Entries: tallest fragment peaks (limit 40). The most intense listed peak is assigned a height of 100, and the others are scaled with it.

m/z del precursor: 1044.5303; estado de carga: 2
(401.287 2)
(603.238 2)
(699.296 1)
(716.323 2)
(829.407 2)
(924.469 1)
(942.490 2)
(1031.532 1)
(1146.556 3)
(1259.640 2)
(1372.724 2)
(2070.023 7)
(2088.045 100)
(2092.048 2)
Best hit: TGTNNDILLDDNGNMVILR
How sure: high
Next best: none
Intensity explained: 92%
Bonds covered: 6 of 18
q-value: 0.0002
Residues the ladder does not order: T1-D6, D11-V16, I17-R19
Peak identities: p+ = 2088.045, y10+ = 1146.556, y11+ = 1259.640, b7+ = 716.323, y12+ = 1372.724, b8+ = 829.407, y3+ = 401.287, b6+ = 603.238, b9+ = 942.490, y9+ = 1031.532, b7-NH3+ = 699.296

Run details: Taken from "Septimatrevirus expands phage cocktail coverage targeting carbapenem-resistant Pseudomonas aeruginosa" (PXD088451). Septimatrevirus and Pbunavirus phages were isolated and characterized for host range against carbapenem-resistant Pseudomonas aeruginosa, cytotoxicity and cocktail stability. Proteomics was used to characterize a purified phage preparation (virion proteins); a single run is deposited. The digesting enzyme was trypsin. Measurements were performed with timsTOF HT as the instrument.